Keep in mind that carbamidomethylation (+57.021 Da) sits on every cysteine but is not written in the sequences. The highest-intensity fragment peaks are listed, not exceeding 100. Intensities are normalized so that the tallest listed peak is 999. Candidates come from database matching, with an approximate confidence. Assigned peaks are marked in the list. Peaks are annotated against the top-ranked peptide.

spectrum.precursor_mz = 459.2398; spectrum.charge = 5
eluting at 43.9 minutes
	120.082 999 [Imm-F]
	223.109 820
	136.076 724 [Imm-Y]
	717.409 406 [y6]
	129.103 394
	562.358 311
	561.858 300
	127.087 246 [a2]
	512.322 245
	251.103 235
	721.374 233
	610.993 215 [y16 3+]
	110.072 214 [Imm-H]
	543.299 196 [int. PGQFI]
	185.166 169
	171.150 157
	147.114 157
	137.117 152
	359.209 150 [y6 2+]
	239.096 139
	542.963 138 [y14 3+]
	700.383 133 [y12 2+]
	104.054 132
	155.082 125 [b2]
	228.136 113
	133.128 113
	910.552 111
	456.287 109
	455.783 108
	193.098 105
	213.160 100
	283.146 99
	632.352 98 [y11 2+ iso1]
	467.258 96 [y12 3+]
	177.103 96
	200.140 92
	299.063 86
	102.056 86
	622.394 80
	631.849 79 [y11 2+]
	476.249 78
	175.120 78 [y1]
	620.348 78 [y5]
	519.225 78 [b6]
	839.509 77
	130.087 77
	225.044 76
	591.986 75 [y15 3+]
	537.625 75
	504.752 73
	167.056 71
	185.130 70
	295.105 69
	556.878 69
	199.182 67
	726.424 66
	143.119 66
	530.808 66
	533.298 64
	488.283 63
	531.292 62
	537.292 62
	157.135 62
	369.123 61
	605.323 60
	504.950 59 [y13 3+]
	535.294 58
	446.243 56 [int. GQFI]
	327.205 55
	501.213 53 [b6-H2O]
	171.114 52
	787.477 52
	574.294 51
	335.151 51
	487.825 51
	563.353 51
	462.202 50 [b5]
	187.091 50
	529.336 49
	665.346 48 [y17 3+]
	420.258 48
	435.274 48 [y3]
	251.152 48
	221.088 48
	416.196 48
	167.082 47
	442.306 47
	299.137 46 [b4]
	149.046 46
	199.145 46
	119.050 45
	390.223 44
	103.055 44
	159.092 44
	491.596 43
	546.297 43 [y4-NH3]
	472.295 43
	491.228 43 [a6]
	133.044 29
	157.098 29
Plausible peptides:
1) GPSGYGFNLHSDKSKPGQFIR (confidence 0.99)
Mass error: +7.8 ppm; Matched intensity: 38%; Cleavages seen: 12 of 20; Protein match: Na(+)/H(+) exchange regulatory cofactor NHE-RF1 (NHERF1, O14745); Measured neutral mass: 2291.163 Da

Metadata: Organism(s): Homo sapiens. The sample: extract: whole proteome; method: triplex SILAC (light/medium/heavy), basic reversed-phase fractionation, Q Exactive; silac mix: light DMSO, medium lenalidomide 1 uM, heavy lenalidomide 10 uM; fraction: 15. Proteins were cut into peptides with trypsin. MS/MS fragmentation: HCD.